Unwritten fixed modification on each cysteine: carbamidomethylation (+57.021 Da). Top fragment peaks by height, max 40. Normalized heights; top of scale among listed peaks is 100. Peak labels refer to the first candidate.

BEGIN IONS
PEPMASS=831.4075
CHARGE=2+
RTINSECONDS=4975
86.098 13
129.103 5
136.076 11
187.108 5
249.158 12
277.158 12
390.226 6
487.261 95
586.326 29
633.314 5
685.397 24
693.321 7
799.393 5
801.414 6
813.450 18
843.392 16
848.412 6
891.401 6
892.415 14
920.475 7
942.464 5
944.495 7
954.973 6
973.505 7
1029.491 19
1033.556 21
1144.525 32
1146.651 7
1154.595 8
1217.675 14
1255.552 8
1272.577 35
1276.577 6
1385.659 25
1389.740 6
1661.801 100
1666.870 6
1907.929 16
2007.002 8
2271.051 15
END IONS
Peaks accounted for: y7 = 843.392, y8 +V = 942.464, y9 +S = 1029.491, y10 +D = 1144.525, y11 +Q = 1272.577, y12 +I = 1385.659, y12++ = 693.321, b2 +LY = 277.158, b5 +IQD = 633.314, y1-H2O = 129.103, y11-NH3 = 1255.552, b7-H2O = 801.414, a2 = 249.158, precursor = 1661.801, Imm-L/I = 86.098, Imm-Y = 136.076
Best hit: LYIQDSVYDAFAEK (90%)
Modifications: none; Elemental formula: C77H112N16O25; Theoretical neutral mass: 1660.7985 Da; Precursor error: +1.2 ppm; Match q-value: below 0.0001; Observed mass: 1660.800 Da; Order taken from the database: L1-Y2, Y8-K14

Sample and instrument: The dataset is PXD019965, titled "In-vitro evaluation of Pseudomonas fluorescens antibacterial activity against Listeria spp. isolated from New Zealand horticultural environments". The sample originates from Pseudomonas fluorescens. Sample details: material: cells; medium: BHI broth; time: 24 h growth; extract: whole-cell lysate, tryptic digest. Digested with trypsin. What were the spectra measured on? TripleTOF 6600.